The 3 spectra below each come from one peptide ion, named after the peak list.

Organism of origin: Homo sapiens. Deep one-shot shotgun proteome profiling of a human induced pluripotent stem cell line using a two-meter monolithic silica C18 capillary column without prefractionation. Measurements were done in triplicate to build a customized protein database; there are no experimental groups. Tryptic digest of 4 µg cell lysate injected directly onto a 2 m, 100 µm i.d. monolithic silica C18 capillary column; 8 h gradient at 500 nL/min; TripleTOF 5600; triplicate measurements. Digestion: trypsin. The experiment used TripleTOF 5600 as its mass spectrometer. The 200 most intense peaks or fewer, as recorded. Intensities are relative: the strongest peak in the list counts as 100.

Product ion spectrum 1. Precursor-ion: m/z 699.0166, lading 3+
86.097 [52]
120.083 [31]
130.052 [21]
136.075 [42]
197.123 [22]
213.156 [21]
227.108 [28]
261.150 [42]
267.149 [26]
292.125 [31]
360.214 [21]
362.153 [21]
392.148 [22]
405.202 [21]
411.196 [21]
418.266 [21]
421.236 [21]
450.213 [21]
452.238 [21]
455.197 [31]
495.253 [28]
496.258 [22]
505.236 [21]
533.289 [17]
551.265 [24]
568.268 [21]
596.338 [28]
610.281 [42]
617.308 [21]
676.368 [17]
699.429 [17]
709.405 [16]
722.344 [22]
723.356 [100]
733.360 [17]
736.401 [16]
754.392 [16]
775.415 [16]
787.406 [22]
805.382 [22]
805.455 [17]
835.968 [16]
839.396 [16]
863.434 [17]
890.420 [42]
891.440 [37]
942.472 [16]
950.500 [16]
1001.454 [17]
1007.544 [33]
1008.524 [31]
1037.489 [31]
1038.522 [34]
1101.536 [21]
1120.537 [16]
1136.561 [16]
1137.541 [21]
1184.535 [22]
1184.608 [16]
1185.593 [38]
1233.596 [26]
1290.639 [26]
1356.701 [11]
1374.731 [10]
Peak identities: {"261.150": "y2", "495.253": "y4", "610.281": "y5", "723.356": "y6", "950.500": "y8", "1136.561": "y10", "1233.596": "y11", "617.308": "y11^2", "1290.639": "y12", "292.125": "b2", "787.406": "b6-H2O", "942.472": "b8-NH3", "86.097": "imm. L/I", "136.075": "imm. Y"}
Suggested sequence: YQLTLWGPEGNILDYANK (prob. 0.90)
Error: -6.8 ppm | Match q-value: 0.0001 | Neutral mass: 2094.028 Da

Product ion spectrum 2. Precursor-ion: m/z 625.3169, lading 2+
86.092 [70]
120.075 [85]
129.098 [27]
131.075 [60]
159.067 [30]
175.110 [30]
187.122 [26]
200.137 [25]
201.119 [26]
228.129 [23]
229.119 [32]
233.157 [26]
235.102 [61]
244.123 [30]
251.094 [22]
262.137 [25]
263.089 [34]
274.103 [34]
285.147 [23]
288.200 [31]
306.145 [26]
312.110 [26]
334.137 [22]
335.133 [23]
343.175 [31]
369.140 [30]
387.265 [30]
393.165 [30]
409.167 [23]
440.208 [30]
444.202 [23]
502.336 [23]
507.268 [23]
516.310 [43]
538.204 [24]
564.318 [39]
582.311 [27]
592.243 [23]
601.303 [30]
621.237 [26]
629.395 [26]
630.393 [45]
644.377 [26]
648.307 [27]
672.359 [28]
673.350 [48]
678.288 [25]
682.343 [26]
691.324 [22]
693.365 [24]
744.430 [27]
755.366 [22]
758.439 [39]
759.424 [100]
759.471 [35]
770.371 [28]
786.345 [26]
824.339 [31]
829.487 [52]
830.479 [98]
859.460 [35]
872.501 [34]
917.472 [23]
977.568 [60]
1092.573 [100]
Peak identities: {"288.200": "y2", "387.265": "y3", "516.310": "y4", "629.395": "y5", "758.439": "y6", "829.487": "y7", "274.103": "b3", "621.237": "b6"}
Suggested sequence: SADFAELEVLR (prob. 0.90)
Error: -12.6 ppm | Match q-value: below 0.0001 | Neutral mass: 1248.619 Da

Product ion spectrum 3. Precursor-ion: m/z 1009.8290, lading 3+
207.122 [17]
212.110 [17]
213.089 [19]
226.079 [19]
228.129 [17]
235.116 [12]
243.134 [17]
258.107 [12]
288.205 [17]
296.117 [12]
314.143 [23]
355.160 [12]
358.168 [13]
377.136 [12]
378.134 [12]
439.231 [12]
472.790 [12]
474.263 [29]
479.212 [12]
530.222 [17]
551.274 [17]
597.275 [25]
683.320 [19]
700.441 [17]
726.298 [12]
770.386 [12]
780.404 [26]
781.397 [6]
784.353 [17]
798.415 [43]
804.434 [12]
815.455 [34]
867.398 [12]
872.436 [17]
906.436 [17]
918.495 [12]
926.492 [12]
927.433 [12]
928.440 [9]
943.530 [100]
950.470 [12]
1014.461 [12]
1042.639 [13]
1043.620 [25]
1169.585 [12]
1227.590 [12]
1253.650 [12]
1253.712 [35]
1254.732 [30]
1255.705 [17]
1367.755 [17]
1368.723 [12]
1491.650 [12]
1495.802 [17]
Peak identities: {"288.205": "y2", "700.441": "y6", "943.530": "y8", "1253.712": "y11", "1367.755": "y12", "1495.802": "y13", "926.492": "y8-NH3", "530.222": "b5-H2O", "439.231": "internal-PNVQ"}
Suggested sequence: SFPDTGSLNLELEEQNPNVQDILGELR (prob. 0.90)
Error: -6.0 ppm | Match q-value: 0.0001 | Neutral mass: 3026.465 Da